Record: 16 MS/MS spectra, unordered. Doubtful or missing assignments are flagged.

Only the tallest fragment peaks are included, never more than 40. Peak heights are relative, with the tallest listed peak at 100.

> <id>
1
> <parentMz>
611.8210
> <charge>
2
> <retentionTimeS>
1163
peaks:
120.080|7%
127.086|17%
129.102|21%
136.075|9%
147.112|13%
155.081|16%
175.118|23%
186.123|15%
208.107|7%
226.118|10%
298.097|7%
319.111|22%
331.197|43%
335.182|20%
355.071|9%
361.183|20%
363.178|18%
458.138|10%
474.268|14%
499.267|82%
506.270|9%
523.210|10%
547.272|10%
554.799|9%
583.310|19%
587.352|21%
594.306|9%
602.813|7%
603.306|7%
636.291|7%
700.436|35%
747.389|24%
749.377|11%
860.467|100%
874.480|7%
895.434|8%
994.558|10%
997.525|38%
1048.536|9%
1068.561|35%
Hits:
* GPAHC(+57.02)LLLGER, probability 0.99
Matched intensity: 69%; Backbone bonds with an ion: 9 of 10; Residues the ladder does not order: G9-E10
What each peak is: 127.086 (a2); 155.081 (b2); 175.118 (y1); 208.107 (b3-H2O); 226.118 (b3); 298.097 (int. HC(+57.02)); 335.182 (a4); 361.183 (y3); 363.178 (b4); 474.268 (y4); 499.267 (y8++); 523.210 (b5); 583.310 (y10++); 587.352 (y5); 602.813 (precursor-H2O++); 603.306 (precursor-NH3++); 636.291 (b6); 700.436 (y6); 749.377 (b7); 860.467 (y7); 997.525 (y8); 1048.536 (b10); 1068.561 (y9)

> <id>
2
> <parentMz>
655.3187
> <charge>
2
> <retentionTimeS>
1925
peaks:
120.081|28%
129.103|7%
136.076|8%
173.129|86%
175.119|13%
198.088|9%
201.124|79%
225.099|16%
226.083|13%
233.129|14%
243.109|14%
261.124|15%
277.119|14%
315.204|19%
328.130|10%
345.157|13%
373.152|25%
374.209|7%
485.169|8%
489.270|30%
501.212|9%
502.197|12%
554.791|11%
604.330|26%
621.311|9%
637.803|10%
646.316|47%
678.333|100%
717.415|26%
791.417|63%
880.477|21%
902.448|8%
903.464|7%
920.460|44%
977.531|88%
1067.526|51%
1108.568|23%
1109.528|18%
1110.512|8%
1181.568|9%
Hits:
* QNFEIGNNFAR, probability 0.99
Matched intensity: 47%; Backbone bonds with an ion: 7 of 10; Residues the ladder does not order: N7-A10
What each peak is: 120.081 (imm(F)); 175.119 (y1); 225.099 (b2-H2O); 226.083 (b2-NH3); 243.109 (b2); 277.119 (int. FE); 373.152 (b3-NH3); 501.212 (b4-H2O); 502.197 (b4-NH3); 621.311 (y5); 646.316 (precursor-H2O++); 678.333 (y6); 791.417 (y7); 902.448 (y8-H2O); 920.460 (y8); 1067.526 (y9); 1181.568 (y10)

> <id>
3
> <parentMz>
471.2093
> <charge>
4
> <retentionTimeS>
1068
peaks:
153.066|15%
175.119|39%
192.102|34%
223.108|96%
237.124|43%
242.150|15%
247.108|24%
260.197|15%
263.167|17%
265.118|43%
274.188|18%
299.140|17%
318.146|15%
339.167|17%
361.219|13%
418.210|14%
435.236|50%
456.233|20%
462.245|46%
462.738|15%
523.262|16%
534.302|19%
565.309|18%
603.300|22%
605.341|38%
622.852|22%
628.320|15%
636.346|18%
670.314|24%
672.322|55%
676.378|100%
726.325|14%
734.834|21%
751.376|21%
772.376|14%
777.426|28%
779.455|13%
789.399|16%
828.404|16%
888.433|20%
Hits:
* SYYENAEHHDAGFSVR, probability 0.99
Matched intensity: 28%; Backbone bonds with an ion: 9 of 15; Residues the ladder does not order: S1-Y3, N5-H8, G12-F13
What each peak is: 175.119 (y1); 223.108 (a2); 274.188 (y2); 361.219 (y3); 565.309 (y5); 636.346 (y6); 670.314 (y12++); 726.325 (y13-NH3++); 734.834 (y13++); 751.376 (y7); 888.433 (y8)

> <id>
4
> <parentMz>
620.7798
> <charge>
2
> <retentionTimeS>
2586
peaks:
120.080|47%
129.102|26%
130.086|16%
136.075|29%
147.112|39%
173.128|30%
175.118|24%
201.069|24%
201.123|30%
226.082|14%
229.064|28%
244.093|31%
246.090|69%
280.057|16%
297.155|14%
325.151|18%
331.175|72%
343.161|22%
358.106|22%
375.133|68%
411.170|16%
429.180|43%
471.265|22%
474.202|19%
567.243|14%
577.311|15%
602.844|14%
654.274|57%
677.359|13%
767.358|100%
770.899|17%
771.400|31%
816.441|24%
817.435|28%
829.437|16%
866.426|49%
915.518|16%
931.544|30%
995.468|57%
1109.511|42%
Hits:
* NMEVAMM(+15.99)DKR, probability 0.50
* NMEVAM(+15.99)MDKR, probability 0.40
The site of the modification is ambiguous.
What each peak is for the leading candidate: 175.118 (y1); 229.064 (b2-NH3); 246.090 (b2); 358.106 (b3-NH3); 375.133 (b3); 474.202 (b4); 767.358 (y6); 866.426 (y7); 995.468 (y8)

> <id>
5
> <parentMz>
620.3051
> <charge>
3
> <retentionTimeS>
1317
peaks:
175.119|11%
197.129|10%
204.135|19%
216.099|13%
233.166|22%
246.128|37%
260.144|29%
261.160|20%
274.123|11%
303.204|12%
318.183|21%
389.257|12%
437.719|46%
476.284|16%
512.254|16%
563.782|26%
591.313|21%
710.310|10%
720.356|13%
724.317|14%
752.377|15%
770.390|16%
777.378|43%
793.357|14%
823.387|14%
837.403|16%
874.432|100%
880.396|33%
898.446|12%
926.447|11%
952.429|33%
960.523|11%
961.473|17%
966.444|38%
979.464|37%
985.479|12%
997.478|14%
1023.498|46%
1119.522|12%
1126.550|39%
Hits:
* ELVHYQQSPGEDTSLR, probability 0.99
Matched intensity: 33%; Backbone bonds with an ion: 8 of 15; Residues the ladder does not order: E1-Q6, T13-L15
What each peak is: 175.119 (y1); 437.719 (y8++); 476.284 (y4); 591.313 (y5); 720.356 (y6); 752.377 (b6-H2O); 770.390 (b6); 777.378 (y7); 874.432 (y8); 898.446 (b7); 985.479 (b8)

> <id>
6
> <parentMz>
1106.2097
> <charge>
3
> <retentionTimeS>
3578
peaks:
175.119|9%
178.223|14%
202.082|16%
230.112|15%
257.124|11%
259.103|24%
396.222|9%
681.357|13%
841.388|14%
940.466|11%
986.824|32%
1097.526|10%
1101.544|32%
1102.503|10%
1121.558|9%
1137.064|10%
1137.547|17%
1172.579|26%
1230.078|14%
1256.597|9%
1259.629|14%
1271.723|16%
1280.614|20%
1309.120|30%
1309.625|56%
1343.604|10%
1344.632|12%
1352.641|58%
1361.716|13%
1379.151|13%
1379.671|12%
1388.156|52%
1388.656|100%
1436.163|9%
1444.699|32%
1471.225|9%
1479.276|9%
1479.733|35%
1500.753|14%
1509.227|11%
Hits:
* TAGAQLASGTDAAPEAWLEDERSVLQETFPR, probability 0.90
Matched intensity: 64%; Backbone bonds with an ion: 12 of 30; Residues the ladder does not order: T1-G3, A4-Q5, P14-D20, E21-P30
What each peak is: 175.119 (y1); 230.112 (b3); 257.124 (int. GAQ); 681.357 (y11++); 841.388 (b10-NH3); 1097.526 (b13-H2O); 1101.544 (y18++); 1137.064 (y19++); 1172.579 (y20++); 1230.078 (y21++); 1280.614 (y22++); 1309.120 (y23++); 1309.625 (y23++ 13C); 1352.641 (y24++); 1361.716 (y11); 1379.151 (y25-H2O++); 1388.156 (y25++); 1388.656 (y25++ 13C); 1444.699 (y26++)

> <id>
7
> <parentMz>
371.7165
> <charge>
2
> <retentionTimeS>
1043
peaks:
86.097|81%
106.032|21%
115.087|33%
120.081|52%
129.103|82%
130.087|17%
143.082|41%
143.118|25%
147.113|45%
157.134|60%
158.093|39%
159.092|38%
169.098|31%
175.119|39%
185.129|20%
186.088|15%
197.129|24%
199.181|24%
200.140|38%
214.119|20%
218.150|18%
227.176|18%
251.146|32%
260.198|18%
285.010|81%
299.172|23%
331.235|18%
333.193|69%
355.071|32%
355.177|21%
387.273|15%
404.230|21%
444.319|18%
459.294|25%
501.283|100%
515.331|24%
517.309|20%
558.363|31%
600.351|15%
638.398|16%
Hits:
* AAVPAWK, probability 0.99
Matched intensity: 38%; Backbone bonds with an ion: 5 of 6; Residues the ladder does not order: none
What each peak is: 115.087 (a2); 129.103 (y1-H2O); 130.087 (y1-NH3); 143.082 (b2); 147.113 (y1); 159.092 (imm(W)); 251.146 (y4++); 333.193 (y2); 355.177 (int. PAW); 404.230 (y3); 501.283 (y4); 600.351 (y5)

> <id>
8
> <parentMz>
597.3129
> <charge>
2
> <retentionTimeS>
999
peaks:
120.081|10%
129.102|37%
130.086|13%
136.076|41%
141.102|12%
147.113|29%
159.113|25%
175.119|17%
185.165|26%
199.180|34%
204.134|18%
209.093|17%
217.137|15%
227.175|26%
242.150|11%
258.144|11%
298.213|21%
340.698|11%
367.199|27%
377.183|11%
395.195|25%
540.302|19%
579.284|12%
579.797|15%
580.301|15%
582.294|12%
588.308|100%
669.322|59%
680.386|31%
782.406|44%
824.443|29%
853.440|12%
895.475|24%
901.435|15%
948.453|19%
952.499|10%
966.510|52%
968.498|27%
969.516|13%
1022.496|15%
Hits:
* QPSVLSSGYQK, probability 0.99
Matched intensity: 45%; Backbone bonds with an ion: 5 of 10; Residues the ladder does not order: Q1-P2, S3-V4, S7-Q10
What each peak is: 129.102 (y1-H2O); 130.086 (y1-NH3); 136.076 (imm(Y)); 147.113 (y1); 209.093 (b2-NH3); 258.144 (y2-NH3); 395.195 (b4-NH3); 582.294 (y5); 588.308 (precursor-H2O++); 669.322 (y6); 782.406 (y7); 901.435 (b9-H2O); 968.498 (y9)

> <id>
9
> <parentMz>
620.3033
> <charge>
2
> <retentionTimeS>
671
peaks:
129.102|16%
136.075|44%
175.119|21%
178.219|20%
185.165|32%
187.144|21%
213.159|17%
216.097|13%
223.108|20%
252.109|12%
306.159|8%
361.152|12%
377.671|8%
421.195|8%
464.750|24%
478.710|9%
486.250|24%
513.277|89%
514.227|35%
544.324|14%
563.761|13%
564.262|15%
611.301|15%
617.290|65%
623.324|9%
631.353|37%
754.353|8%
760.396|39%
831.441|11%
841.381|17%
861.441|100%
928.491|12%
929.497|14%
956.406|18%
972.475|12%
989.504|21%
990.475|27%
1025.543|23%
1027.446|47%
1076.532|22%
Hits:
* YSQTESQQIR, probability 0.99
Matched intensity: 39%; Backbone bonds with an ion: 7 of 9; Residues the ladder does not order: Q7-I9
What each peak is: 136.075 (imm(Y)); 175.119 (y1); 223.108 (a2); 361.152 (b3-H2O); 486.250 (y8-H2O++); 544.324 (y4); 611.301 (precursor-H2O++); 631.353 (y5); 760.396 (y6); 861.441 (y7); 972.475 (y8-NH3); 989.504 (y8); 1076.532 (y9)

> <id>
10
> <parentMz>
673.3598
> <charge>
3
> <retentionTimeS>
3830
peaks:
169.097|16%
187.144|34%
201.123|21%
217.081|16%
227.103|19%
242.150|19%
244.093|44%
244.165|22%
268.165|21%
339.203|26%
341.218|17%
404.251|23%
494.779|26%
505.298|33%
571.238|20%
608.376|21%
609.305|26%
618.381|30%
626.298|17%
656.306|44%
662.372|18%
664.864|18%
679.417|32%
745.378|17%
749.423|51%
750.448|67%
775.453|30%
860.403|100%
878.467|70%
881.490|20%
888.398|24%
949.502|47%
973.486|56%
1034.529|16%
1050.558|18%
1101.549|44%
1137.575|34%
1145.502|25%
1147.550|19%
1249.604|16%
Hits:
* APVAIGVAAMSTAEMLTSGLK, probability 0.99
Matched intensity: 46%; Backbone bonds with an ion: 14 of 20; Residues the ladder does not order: A1-P2, I5-V7, S18-K21
What each peak is: 169.097 (b2); 242.150 (int. AIG); 268.165 (b3); 339.203 (b4); 341.218 (int. VAIG); 404.251 (y4); 505.298 (y5); 608.376 (b7); 618.381 (y6); 626.298 (y12-NH3++); 679.417 (b8); 749.423 (y7); 750.448 (b9); 878.467 (y8); 881.490 (b10); 949.502 (y9); 1050.558 (y10); 1137.575 (y11)

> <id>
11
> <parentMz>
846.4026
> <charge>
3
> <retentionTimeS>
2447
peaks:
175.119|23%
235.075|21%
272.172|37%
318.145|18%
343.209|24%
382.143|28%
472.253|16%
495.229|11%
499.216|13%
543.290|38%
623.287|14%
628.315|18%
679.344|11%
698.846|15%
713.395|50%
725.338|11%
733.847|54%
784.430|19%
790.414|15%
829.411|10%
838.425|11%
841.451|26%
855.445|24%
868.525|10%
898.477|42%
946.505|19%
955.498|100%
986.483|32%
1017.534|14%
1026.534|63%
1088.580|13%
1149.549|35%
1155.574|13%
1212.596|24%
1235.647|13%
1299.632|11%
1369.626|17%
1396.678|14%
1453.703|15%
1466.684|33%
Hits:
* SM(+15.99)FLQMGTTAGPSGEAGGGAGLAEAPR, probability 0.90
Matched intensity: 65%; Backbone bonds with an ion: 20 of 26; Residues the ladder does not order: S1-M2, M6-A10, G21-L22
What each peak is: 175.119 (y1); 235.075 (b2); 272.172 (y2); 318.145 (b3-CH4SO); 343.209 (y3); 382.143 (b3); 472.253 (y4); 495.229 (b4); 499.216 (int. PSGEAG); 543.290 (y5); 623.287 (b5); 698.846 (y16++); 713.395 (y7); 784.430 (y8); 841.451 (y9); 898.477 (y10); 955.498 (y11); 1026.534 (y12); 1155.574 (y13); 1212.596 (y14); 1299.632 (y15); 1396.678 (y16); 1453.703 (y17)

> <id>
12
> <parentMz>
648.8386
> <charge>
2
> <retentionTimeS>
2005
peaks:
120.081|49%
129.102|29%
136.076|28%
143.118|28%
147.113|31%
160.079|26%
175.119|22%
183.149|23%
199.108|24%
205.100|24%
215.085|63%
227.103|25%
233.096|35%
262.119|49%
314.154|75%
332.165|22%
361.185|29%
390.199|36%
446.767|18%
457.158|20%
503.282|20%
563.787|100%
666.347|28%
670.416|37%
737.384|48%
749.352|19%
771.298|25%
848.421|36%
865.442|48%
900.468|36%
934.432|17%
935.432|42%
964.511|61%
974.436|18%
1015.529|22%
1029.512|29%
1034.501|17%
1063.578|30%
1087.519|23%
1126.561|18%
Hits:
* GLPEDDPDIVVK, probability 0.90
Matched intensity: 25%; Backbone bonds with an ion: 5 of 11; Residues the ladder does not order: G1-L2, P7-V11
What each peak is: 129.102 (y1-H2O); 143.118 (a2); 147.113 (y1); 457.158 (int. PEDD); 563.787 (y10++); 670.416 (y6); 900.468 (y8); 1029.512 (y9); 1126.561 (y10)

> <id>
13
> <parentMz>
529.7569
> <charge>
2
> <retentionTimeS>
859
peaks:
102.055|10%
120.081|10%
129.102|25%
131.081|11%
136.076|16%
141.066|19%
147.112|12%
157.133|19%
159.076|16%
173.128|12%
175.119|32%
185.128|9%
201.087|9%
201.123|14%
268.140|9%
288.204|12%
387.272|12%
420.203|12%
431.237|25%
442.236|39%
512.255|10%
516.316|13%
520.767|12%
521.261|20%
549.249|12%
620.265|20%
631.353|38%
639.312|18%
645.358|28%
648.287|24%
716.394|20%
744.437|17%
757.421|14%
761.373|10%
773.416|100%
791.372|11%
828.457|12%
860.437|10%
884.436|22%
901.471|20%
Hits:
* (-17.03)-QREIEMNR, probability 0.90
Matched intensity: 14%; Backbone bonds with an ion: 4 of 7; Residues the ladder does not order: Q1-R2, E3-I4, M6-N7
What each peak is: 102.055 (imm(E)); 175.119 (y1); 268.140 (b2); 420.203 (y3); 549.249 (y4); 639.312 (b5); 791.372 (y6)

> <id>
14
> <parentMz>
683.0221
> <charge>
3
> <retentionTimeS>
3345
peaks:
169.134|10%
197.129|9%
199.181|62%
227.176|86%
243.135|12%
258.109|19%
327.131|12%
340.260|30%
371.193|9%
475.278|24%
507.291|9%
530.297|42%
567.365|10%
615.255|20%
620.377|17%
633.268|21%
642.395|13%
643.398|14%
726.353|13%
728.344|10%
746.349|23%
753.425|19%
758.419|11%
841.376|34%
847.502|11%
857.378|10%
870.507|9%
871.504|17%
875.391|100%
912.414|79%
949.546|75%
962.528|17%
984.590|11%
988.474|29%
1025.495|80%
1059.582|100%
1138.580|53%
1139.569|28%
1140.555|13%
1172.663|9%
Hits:
* HGYTSSLELPDNILNFVK, probability 0.99
Matched intensity: 37%; Backbone bonds with an ion: 9 of 17; Residues the ladder does not order: H1-S6, N12-I13, F16-K18
What each peak is: 197.129 (y3++); 327.131 (int. PDN); 507.291 (y4); 530.297 (y9++); 615.255 (b6-H2O); 620.377 (y5); 633.268 (b6); 728.344 (b7-H2O); 746.349 (b7); 847.502 (y7); 857.378 (b8-H2O); 875.391 (b8); 962.528 (y8); 988.474 (b9); 1059.582 (y9); 1172.663 (y10)

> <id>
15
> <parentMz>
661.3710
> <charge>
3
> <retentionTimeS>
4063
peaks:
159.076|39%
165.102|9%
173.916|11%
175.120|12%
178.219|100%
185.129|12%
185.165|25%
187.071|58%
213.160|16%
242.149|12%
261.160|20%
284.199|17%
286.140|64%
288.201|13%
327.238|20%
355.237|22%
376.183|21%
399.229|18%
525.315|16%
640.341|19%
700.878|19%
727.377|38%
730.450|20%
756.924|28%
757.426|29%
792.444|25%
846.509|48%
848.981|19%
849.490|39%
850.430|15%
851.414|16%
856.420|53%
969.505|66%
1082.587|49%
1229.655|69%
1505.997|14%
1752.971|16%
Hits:
* DAVIALGIFLIESDLQHK, probability 0.99
Matched intensity: 66%; Backbone bonds with an ion: 11 of 17; Residues the ladder does not order: D1-A2, L6-I8, L15-K18
What each peak is: 159.076 (a2); 185.129 (int. IA); 185.165 (int. VI-CO); 187.071 (b2); 213.160 (int. VI); 242.149 (int. LQ); 261.160 (int. IF); 284.199 (int. AVI); 286.140 (b3); 355.237 (int. AVIA); 399.229 (b4); 525.315 (y4); 640.341 (y5); 727.377 (y6); 756.924 (y13++); 757.426 (y13++ 13C); 792.444 (y14++); 848.981 (y15++); 856.420 (y7); 969.505 (y8); 1082.587 (y9); 1229.655 (y10)

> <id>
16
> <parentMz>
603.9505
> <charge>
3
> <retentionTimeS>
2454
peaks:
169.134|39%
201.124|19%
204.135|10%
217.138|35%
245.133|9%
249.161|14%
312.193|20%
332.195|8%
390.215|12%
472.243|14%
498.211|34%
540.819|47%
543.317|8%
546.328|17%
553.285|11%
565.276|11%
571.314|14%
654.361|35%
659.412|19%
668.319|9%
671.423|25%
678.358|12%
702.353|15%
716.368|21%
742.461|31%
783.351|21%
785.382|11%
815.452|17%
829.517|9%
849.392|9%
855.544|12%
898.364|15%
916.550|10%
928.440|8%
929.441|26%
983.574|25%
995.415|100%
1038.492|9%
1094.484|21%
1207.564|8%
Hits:
* LMDDKLVPDDDYWGK, probability 0.99
Matched intensity: 37%; Backbone bonds with an ion: 8 of 14; Residues the ladder does not order: L1-M2, D3-K5, G14-K15
What each peak is: 204.135 (y2); 217.138 (a2); 245.133 (b2); 390.215 (y3); 472.243 (int. DDKL); 498.211 (y8++); 553.285 (y4); 716.368 (b6); 898.364 (y7); 995.415 (y8); 1094.484 (y9); 1207.564 (y10)

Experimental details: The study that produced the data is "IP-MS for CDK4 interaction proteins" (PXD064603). Organism(s): Homo sapiens. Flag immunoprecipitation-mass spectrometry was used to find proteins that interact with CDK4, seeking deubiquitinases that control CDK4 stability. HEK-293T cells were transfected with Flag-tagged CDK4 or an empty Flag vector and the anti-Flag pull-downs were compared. The sample: strain: HEK-293T; material: cells; genotype: Flag-CDK4 overexpression; treatment: anti-Flag immunoprecipitation; time: 48 h after transfection; extract: Flag M2-agarose pull-down, SDS-PAGE. The peptides come from proteins digested with trypsin. Instrument = Orbitrap Fusion Lumos; fragmentation = HCD.